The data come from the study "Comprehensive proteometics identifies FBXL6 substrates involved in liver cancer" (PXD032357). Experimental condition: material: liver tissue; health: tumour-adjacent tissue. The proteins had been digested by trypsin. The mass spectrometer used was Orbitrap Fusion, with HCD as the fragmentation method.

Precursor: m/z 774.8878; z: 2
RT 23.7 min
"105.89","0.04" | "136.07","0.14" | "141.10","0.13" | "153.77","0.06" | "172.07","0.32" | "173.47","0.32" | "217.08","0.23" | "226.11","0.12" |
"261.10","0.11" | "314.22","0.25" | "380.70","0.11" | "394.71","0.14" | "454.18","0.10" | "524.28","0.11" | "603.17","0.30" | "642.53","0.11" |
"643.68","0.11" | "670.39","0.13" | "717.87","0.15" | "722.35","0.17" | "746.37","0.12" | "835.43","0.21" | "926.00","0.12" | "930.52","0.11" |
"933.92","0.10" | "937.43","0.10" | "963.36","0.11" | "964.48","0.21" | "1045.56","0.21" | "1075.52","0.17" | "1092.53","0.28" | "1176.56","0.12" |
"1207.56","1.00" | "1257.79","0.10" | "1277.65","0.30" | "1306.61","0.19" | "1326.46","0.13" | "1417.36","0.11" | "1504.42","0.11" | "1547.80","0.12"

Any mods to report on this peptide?
Yes, list a diglycine remnant of ubiquitin on K1.

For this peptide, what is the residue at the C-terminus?
Arginine, R.

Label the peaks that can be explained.
- 722.35: y6
- 835.43: y7
- 964.48: y8
- 1092.53: y9
- 1207.56: y10
- 1306.61: y11
- 1075.52: y9-NH3
- 314.22: a2

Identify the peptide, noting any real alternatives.
K(gg)VDQELDEVFGR
Confidence: 99%

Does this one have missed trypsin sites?
There are none.

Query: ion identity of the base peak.
m/z 1207.56 is identified as y10, representing the last 10 residues (DQELDEVFGR), charge 1+.

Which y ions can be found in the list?
y6, y7, y8, y9, y10 and y11.